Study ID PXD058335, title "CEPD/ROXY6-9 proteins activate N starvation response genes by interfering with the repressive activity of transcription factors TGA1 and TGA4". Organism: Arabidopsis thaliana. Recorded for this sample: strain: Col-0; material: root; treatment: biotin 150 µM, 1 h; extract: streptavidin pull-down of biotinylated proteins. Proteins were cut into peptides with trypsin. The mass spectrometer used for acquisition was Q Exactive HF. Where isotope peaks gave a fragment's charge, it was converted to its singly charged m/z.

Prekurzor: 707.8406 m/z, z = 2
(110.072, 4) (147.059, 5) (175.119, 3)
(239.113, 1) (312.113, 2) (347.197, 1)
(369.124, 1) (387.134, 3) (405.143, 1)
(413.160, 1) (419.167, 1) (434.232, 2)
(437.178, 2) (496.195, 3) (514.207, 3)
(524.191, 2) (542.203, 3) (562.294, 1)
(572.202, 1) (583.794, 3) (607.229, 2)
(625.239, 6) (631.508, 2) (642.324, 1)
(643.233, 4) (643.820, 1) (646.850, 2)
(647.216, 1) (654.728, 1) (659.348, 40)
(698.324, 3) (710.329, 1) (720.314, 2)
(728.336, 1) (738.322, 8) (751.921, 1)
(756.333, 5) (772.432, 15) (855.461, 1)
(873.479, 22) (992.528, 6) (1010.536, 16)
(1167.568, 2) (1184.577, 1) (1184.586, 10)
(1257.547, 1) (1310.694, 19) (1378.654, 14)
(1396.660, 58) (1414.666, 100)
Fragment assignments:
y1+	175.119
y4+	434.232
y5+	562.294
y6+	659.348
y7+	772.432
y8+	873.479
y9+	1010.536
y10+	1184.586
b3+	405.143
b4+	542.203
b6+	756.333
y6-NH3+	642.324
y8-H2O+	855.461
y9-H2O+	992.528
y10-NH3+	1167.568
y10-H2O++	583.794
b3-H2O+	387.134
b4-H2O+	524.191
b5-H2O+	625.239
b6-H2O+	738.322
a4+	514.207
a6+	728.336
p+	1414.666
int TC(pam)H	413.160
H immonium	110.072
Putative peptide: ETC(pam)HTLPQSATR [90%]
Mods: propionamide on C3
Elemental formula: C57H95N19O21S
Calculated monoisotopic mass: 1413.6671 Da
Precursor mass error: -0.3 ppm
Share of listed intensity explained: 67%
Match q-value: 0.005